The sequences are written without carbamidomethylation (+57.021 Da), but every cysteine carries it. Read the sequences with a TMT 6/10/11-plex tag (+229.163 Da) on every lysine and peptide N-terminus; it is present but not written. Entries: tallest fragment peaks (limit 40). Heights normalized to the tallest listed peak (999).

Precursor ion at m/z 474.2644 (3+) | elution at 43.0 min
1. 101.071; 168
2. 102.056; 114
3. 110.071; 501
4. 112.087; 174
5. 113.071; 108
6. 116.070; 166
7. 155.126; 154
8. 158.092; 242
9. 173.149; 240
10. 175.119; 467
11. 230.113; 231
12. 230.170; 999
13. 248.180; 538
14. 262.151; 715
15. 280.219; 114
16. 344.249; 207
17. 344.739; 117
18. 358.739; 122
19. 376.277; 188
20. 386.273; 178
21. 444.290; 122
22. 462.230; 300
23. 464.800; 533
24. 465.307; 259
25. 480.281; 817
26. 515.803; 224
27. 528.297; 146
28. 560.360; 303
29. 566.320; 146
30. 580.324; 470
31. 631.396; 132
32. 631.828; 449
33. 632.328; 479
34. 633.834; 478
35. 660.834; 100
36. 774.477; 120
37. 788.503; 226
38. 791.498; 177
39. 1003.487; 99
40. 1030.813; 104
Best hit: KEAGDAESR (99%)
PTMs: only the fixed ones
Chemical formula: C53[13C]8H103N15[15N]2O21
Theoretical neutral mass: 1419.7724 Da
Mass error: -0.7 ppm
Matched intensity: 41%
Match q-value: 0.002
Stretches of unproven order: K1-E2, A3-D5
Peak assignments: 102.056 is imm. E, 112.087 is imm. R-NH3, 158.092 is y1-NH3, 175.119 is y1, 230.170 is cleaved tag, 262.151 is y2, 358.739 is b2(2+), 462.230 is y4, 480.281 is b5(2+), 515.803 is b6(2+), 580.324 is b7(2+)

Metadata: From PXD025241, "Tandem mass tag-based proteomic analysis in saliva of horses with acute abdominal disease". The sample was obtained from Equus caballus. Sample details: material: saliva; mixed conditions: acute abdominal disease and healthy horses with pooled internal standard. The enzyme used for digestion was trypsin. Mass spectrometer: Q Exactive Plus.